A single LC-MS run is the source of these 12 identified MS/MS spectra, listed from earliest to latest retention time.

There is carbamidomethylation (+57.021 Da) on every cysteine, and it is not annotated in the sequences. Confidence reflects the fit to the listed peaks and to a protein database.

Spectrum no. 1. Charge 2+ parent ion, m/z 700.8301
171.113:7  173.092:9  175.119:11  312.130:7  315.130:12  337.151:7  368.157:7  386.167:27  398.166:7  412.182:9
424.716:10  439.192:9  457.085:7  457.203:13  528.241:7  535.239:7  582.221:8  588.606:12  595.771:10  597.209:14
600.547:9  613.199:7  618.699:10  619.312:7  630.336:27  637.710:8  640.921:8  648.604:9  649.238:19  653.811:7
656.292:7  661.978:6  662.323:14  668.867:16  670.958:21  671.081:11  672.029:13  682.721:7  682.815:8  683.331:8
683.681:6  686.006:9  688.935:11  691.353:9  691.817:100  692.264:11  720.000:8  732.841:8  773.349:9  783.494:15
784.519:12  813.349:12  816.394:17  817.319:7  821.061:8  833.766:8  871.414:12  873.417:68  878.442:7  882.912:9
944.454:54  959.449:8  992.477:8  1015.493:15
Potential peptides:
  AAGGEAAGGEGAQGAAR (prob. 90%)
Bonds covered: 6 of 16 | From protein: RNA pseudouridine synthase superfamily protein (TGME49_306660, S8EVM2)
Fragment ions:
* 175.119 = y1
* 315.130 = int. AGGE
* 368.157 = b5-H2O
* 386.167 = b5
* 439.192 = b6-H2O
* 457.203 = b6
* 528.241 = b7
* 630.336 = y7
* 691.817 = precursor-H2O++
* 816.394 = y9
* 873.417 = y10
* 944.454 = y11
* 1015.493 = y12

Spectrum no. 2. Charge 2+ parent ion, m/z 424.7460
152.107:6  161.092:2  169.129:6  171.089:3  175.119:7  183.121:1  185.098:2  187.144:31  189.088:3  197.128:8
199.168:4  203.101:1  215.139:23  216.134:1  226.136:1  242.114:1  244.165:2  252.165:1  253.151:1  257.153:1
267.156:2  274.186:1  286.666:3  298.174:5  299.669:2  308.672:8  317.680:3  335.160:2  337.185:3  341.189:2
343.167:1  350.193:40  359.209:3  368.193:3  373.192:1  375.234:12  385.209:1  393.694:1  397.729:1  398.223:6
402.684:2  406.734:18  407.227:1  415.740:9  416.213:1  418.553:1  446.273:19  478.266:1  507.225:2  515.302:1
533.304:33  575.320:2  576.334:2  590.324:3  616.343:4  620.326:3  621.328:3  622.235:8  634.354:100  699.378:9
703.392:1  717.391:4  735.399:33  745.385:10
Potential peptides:
  LTTSATVR (prob. 99%)
Bonds covered: 7 of 7 | From protein: Transmembrane protein (TGME49_215980, A0A125YHJ4)
Fragment ions:
* 161.092 = int. TS-CO
* 175.119 = y1
* 187.144 = a2
* 189.088 = int. TS
* 197.128 = b2-H2O
* 203.101 = int. TT
* 215.139 = b2
* 267.156 = y5++
* 274.186 = y2
* 298.174 = b3-H2O
* 308.672 = y6-H2O++
* 317.680 = y6++
* 375.234 = y3
* 385.209 = b4-H2O
* 415.740 = precursor-H2O++
* 446.273 = y4
* 533.304 = y5
* 616.343 = y6-H2O
* 634.354 = y6
* 717.391 = y7-H2O
* 735.399 = y7

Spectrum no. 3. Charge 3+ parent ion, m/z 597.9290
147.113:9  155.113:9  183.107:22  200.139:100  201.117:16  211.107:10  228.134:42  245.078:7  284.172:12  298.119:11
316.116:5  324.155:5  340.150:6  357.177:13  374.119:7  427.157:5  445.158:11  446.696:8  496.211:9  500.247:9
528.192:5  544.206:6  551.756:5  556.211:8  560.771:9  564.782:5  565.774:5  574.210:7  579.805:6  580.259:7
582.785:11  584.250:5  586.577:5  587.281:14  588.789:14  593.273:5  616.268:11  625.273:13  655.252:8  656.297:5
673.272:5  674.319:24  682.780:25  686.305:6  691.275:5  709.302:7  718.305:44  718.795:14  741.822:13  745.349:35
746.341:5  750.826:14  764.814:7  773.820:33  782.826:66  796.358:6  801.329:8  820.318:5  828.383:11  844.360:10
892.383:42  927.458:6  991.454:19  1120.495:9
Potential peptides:
  NLEADEEVM[Oxidation]ASSSEHK (prob. 99%)
Bonds covered: 12 of 15 | From protein: Splicing factor Cactin (TGME49_244380, S8GPP8)
Fragment ions:
* 147.113 = y1
* 200.139 = a2
* 211.107 = b2-NH3
* 228.134 = b2
* 245.078 = int. DE
* 284.172 = y2
* 316.116 = int. EAD
* 340.150 = b3-NH3
* 357.177 = b3
* 374.119 = int. DEE
* 445.158 = int. EADE
* 446.696 = y8++
* 500.247 = y4
* 587.281 = y5
* 593.273 = y11-CH4SO++
* 616.268 = y11-H2O++
* 625.273 = y11++
* 655.252 = b6-NH3
* 656.297 = y6-H2O
* 682.780 = y12++
* 686.305 = y13-CH4SO++
* 709.302 = y13-H2O++
* 718.305 = y13++
* 745.349 = y7
* 750.826 = y14-CH4SO++
* 773.820 = y14-H2O++
* 782.826 = y14++
* 801.329 = b7
* 828.383 = y8-CH4SO
* 892.383 = y8
* 927.458 = y9-CH4SO
* 991.454 = y9
* 1120.495 = y10

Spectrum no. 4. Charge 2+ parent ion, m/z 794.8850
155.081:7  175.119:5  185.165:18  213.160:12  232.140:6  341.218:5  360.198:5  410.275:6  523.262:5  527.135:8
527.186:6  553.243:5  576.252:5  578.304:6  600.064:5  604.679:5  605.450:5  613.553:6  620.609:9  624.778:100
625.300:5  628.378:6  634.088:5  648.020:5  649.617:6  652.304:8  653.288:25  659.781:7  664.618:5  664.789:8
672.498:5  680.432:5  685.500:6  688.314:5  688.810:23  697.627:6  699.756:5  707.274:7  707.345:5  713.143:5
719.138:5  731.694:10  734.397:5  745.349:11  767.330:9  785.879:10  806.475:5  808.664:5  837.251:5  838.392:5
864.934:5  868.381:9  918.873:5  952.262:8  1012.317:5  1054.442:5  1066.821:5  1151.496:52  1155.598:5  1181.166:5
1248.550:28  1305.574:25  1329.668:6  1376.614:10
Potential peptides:
  VLAGPPGETDEYQGR (prob. 99%)
Bonds covered: 13 of 14 | From protein: orotate phosphoribosyltransferase (TGME49_259660, A0A125YGM5)
Fragment ions:
* 155.081 = int. GP
* 175.119 = y1
* 185.165 = a2
* 213.160 = b2
* 232.140 = y2
* 341.218 = b4
* 360.198 = y3
* 523.262 = y4
* 576.252 = y10++
* 624.778 = y11++
* 652.304 = y5
* 653.288 = y12++
* 688.810 = y13++
* 745.349 = y14++
* 767.330 = y6
* 785.879 = precursor-H2O++
* 868.381 = y7
* 1054.442 = y9
* 1151.496 = y10
* 1248.550 = y11
* 1305.574 = y12
* 1376.614 = y13

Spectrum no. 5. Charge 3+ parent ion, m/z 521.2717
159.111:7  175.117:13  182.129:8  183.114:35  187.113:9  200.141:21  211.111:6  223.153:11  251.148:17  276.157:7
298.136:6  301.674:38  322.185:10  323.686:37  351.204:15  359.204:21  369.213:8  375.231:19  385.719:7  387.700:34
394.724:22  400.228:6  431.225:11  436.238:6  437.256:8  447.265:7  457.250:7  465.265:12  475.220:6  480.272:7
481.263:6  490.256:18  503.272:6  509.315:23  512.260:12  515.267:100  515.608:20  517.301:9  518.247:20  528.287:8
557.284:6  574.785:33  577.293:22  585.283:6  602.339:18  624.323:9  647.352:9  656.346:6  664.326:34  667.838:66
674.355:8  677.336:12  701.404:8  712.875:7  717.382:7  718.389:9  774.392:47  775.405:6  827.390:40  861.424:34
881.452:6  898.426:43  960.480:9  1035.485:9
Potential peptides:
  QVSVLHAYSSDVTR (prob. 99%)
Bonds covered: 10 of 13 | From protein: CW-type domain-containing protein (TGME49_244120, S8FA60)
Fragment ions:
* 175.117 = y1
* 200.141 = a2
* 251.148 = int. LH
* 298.136 = b3-NH3
* 322.185 = int. LHA
* 323.686 = b6-H2O++
* 359.204 = b7-H2O++
* 375.231 = y3
* 515.267 = precursor-H2O+++
* 518.247 = y9++
* 574.785 = y10++
* 577.293 = y5
* 585.283 = b11-H2O++
* 624.323 = y11++
* 647.352 = b6-NH3
* 664.326 = y6
* 667.838 = y12++
* 718.389 = b7-NH3
* 827.390 = y7
* 881.452 = b8-NH3
* 898.426 = y8
* 1035.485 = y9

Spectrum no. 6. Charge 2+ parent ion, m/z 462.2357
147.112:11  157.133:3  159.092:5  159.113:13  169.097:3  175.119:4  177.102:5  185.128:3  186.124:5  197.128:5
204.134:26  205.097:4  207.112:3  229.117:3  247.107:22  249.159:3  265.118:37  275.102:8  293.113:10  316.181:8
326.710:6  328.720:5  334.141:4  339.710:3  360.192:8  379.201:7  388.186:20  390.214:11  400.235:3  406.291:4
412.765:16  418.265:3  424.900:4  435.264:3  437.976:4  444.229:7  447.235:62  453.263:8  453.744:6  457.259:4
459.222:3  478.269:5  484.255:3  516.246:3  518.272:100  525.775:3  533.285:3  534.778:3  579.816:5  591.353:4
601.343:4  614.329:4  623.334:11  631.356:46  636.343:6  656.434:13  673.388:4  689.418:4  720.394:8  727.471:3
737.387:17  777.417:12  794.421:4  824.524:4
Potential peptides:
  EYLAGWGK (prob. 99%)
Bonds covered: 7 of 7 | From protein: Acetyl-CoA carboxylase ACC1 (ACC1, S8FE00)
Fragment ions:
* 147.112 = y1
* 157.133 = int. LA-CO
* 159.092 = imm(W)
* 185.128 = int. LA
* 186.124 = y2-H2O
* 204.134 = y2
* 265.118 = a2
* 275.102 = b2-H2O
* 293.113 = b2
* 316.181 = y6++
* 388.186 = b3-H2O
* 390.214 = y3
* 447.235 = y4
* 459.222 = b4-H2O
* 516.246 = b5-H2O
* 518.272 = y5
* 614.329 = y6-NH3
* 631.356 = y6
* 794.421 = y7

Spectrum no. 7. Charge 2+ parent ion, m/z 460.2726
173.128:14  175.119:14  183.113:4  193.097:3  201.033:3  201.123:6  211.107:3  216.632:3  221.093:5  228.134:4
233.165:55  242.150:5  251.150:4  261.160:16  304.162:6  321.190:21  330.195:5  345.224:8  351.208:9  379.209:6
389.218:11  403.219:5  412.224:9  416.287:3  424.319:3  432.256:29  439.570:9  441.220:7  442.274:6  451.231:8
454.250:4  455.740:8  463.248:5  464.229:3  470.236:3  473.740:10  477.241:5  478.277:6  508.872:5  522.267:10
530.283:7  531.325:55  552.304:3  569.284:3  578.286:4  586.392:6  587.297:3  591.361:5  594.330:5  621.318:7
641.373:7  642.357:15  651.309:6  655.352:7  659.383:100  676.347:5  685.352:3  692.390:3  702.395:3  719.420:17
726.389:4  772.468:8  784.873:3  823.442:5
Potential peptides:
  FLQVSGLR (prob. 99%)
Bonds covered: 6 of 7 | From protein: 5'-nucleotidase, C-terminal domain-containing protein (TGME49_216810, A0A125YHM3)
Fragment ions:
* 175.119 = y1
* 216.632 = y4++
* 228.134 = int. QV
* 233.165 = a2
* 242.150 = int. LQ
* 261.160 = b2
* 321.190 = y6-H2O++
* 330.195 = y6++
* 345.224 = y3
* 389.218 = b3
* 432.256 = y4
* 531.325 = y5
* 641.373 = y6-H2O
* 642.357 = y6-NH3
* 659.383 = y6
* 772.468 = y7

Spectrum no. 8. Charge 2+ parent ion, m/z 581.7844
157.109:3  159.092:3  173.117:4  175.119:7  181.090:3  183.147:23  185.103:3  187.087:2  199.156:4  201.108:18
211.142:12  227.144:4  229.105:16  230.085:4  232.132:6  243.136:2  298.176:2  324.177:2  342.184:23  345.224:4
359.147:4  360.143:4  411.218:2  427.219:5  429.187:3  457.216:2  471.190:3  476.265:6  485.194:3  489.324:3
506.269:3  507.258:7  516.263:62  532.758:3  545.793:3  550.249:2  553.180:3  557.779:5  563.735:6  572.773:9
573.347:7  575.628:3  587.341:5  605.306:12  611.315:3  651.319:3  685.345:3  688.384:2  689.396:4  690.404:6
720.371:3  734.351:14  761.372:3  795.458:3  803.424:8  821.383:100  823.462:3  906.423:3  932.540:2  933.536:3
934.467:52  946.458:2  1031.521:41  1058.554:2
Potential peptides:
  MPISEEMLGR (prob. 99%)
Bonds covered: 8 of 9 | From protein: Vacuolar proton pump subunit B (TGME49_219800, A0A125YPJ1)
Fragment ions:
* 157.109 = y1-H2O
* 175.119 = y1
* 201.108 = a2
* 298.176 = int. PIS
* 324.177 = b3-H2O
* 342.184 = b3
* 345.224 = y3
* 427.219 = int. PISE
* 476.265 = y4
* 507.258 = y9-H2O++
* 516.263 = y9++
* 572.773 = precursor-H2O++
* 605.306 = y5
* 734.351 = y6
* 821.383 = y7
* 934.467 = y8
* 1031.521 = y9

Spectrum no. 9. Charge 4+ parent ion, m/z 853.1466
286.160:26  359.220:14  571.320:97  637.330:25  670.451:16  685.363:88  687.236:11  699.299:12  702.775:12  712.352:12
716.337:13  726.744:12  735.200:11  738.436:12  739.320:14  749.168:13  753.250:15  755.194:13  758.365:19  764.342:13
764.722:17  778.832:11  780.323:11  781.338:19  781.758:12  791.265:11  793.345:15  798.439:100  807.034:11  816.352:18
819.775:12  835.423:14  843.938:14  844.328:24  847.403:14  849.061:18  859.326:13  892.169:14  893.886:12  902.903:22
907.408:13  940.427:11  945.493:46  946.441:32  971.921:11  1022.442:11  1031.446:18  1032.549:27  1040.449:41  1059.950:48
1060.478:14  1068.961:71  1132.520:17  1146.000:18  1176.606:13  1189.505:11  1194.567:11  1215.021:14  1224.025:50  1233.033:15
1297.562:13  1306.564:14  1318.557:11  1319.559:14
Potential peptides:
  KPDTEEGTSGTFCGHSLSSTGPGSSFLNPDAIR (prob. 90%)
Bonds covered: 10 of 32 | From protein: Biotin-acetyl-CoA-carboxylase ligase (TGME49_289760, S8F021)
Fragment ions:
* 286.160 = y5++
* 571.320 = y5
* 637.330 = y12++
* 685.363 = y6
* 739.320 = b7-H2O
* 764.342 = b23+++
* 793.345 = b24+++
* 798.439 = y7
* 893.886 = b17-H2O++
* 902.903 = b17++
* 1031.446 = b20-H2O++
* 1032.549 = y9
* 1040.449 = b20++
* 1059.950 = b21-H2O++
* 1068.961 = b21++
* 1146.000 = b23++
* 1176.606 = y11
* 1189.505 = b24++
* 1224.025 = b25-H2O++
* 1233.033 = b25++
* 1297.562 = b26-H2O++
* 1306.564 = b26++

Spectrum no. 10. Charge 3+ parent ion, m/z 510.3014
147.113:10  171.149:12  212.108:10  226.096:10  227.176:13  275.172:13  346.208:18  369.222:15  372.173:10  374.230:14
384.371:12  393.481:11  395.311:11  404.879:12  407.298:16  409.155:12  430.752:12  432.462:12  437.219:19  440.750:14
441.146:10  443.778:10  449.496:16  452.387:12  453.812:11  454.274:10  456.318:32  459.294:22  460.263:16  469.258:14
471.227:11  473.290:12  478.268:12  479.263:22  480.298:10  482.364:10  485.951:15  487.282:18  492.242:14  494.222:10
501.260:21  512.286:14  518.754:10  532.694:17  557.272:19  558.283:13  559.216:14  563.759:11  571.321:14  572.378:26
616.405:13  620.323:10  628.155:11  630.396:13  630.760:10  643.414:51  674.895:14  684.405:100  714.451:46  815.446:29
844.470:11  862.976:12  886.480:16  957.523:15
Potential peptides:
  RVISLDMAALIAGAK (prob. 98%)
Bonds covered: 8 of 14 | From protein: ClpB, putative (TGME49_275690, S8FDW1)
Fragment ions:
* 147.113 = y1
* 275.172 = y3
* 346.208 = y4
* 459.294 = y5
* 479.263 = b9++
* 572.378 = y6
* 643.414 = y7
* 684.405 = b6
* 714.451 = y8
* 815.446 = b7
* 886.480 = b8
* 957.523 = b9

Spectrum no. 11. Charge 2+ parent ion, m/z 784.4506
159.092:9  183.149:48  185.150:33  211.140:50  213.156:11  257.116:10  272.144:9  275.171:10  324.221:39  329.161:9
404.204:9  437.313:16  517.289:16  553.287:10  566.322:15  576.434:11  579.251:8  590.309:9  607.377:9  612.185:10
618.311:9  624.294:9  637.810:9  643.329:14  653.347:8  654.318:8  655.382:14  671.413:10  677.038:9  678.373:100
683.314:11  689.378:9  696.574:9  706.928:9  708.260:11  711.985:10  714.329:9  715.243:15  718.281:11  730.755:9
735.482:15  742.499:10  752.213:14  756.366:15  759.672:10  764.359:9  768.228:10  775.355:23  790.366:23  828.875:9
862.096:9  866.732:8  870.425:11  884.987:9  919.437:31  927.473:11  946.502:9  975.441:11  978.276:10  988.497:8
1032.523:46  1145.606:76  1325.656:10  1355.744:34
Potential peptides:
  LVPILLEDSALEQK (prob. 90%)
Bonds covered: 5 of 13 | From protein: High-temperature-induced dauer-formation protein (TGME49_235490, S8EWH2)
Fragment ions:
* 213.156 = b2
* 275.171 = y2
* 437.313 = int. PILL
* 678.373 = y12++
* 919.437 = y8
* 1032.523 = y9
* 1145.606 = y10
* 1355.744 = y12

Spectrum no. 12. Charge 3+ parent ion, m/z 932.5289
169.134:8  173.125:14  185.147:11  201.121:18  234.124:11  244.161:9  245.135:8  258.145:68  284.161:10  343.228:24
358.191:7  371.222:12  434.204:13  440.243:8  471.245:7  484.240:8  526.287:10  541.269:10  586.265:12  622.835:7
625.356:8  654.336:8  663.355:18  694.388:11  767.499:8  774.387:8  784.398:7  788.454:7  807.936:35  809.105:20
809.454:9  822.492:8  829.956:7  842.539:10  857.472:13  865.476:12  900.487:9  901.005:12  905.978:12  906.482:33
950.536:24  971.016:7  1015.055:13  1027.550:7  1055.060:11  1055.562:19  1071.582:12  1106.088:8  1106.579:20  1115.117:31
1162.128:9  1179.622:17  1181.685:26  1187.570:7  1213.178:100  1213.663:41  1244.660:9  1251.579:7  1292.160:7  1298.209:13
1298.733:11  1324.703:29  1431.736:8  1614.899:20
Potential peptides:
  SLGLPVSLEVSVPAHQPSLASALALNPK (prob. 90%)
Bonds covered: 11 of 27 | From protein: WD domain, G-beta repeat-containing protein (TGME49_257560, S8F3Q5)
Fragment ions:
* 201.121 = b2
* 258.145 = b3
* 284.161 = int. PVS
* 371.222 = b4
* 526.287 = int. PVSLE
* 625.356 = int. PVSLEV
* 807.936 = b16++
* 857.472 = y17++
* 901.005 = y18++
* 950.536 = y19++
* 1015.055 = y20++
* 1071.582 = y21++
* 1115.117 = y22++
* 1181.685 = b12
* 1213.178 = y24++
* 1298.209 = y26++
* 1614.899 = b16

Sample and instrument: Taxon: Toxoplasma gondii ME49. Sample details: extract: streptavidin enrichment of biotinylated proteins, in-gel tryptic digest. Digestion was done with trypsin.